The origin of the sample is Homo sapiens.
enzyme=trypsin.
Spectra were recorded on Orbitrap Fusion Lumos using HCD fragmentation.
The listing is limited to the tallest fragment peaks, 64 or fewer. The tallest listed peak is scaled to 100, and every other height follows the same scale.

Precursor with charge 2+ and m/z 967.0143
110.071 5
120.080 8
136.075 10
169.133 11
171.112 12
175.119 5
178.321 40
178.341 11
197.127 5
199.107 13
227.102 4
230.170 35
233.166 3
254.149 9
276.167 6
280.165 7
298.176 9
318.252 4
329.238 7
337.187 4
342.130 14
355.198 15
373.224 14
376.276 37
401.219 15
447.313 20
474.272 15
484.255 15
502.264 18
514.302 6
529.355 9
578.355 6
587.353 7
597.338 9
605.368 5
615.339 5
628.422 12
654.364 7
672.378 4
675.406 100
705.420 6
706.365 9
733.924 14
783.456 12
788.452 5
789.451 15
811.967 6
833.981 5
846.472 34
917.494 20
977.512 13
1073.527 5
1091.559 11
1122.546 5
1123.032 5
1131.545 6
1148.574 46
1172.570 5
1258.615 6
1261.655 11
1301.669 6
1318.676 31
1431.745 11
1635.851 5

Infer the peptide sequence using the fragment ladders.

Precursor record: m/z 967.0143 | charge 2+ | neutral mass 1932.014 Da.

The y ions, taken from the C-terminus, build up from water plus a proton (19.018):
y1 376.276: +357.258 = K(+229.16)
y2 447.313: +71.037 = A
y3 578.355: +131.042 = M
y4 675.406: +97.051 = P
y5 789.451: +114.045 = N
y6 846.472: +57.021 = G
y7 977.512: +131.040 = M
y8 1091.559: +114.047 = N
y9 1148.574: +57.015 = G
y10 1261.655: +113.081 = L/I
y11 1318.676: +57.021 = G
y12 1431.745: +113.069 = L/I
y14 1635.851: +204.106 = a gap, perhaps F + G
What remains between the final y ion and the whole peptide (MH+)? 297.17 = unidentified residues

Reading from the N-terminal end, the b series starts at a proton (1.007):
b2 199.107: +198.100 = a gap, perhaps P + T
b3 298.176: +99.069 = V
b4 355.198: +57.022 = G
b5 502.264: +147.066 = F
b6 615.339: +113.075 = L/I
b7 672.378: +57.039 = G
b 1258.615: +586.237 = unidentified residues

What the steps support is {198.100}VGFLGLGNMGNPMAK(tmt); they leave the rest open. Mass does not tell L from I, so L stands for either.

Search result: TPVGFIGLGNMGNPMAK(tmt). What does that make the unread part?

198.100 = TP (calculated 198.100)
The whole peptide comes to 1932.016 Da, against 1932.014 measured.

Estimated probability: 99%
Peak identities: 376.276 [y1]; 447.313 [y2]; 578.355 [y3]; 675.406 [y4]; 789.451 [y5]; 846.472 [y6]; 977.512 [y7]; 1091.559 [y8]; 1148.574 [y9]; 1261.655 [y10]; 1318.676 [y11]; 1431.745 [y12]; 1635.851 [y14]; 199.107 [b2]; 298.176 [b3]; 355.198 [b4]; 502.264 [b5]; 615.339 [b6]; 672.378 [b7]; 1258.615 [b13]; 1131.545 [y9-NH3]; 1301.669 [y11-NH3]; 280.165 [b3-H2O]; 337.187 [b4-H2O]; 484.255 [b5-H2O]; 597.338 [b6-H2O]; 654.364 [b7-H2O]; 171.112 [a2]; 474.272 [a5]; 587.353 [a6]; 169.133 [internal PV-CO]; 197.127 [internal PV]; 254.149 [internal PVG]; 401.219 [internal PVGF]; 514.302 [internal PVGFI]; 120.080 [imm F]; 230.170 [tag ion]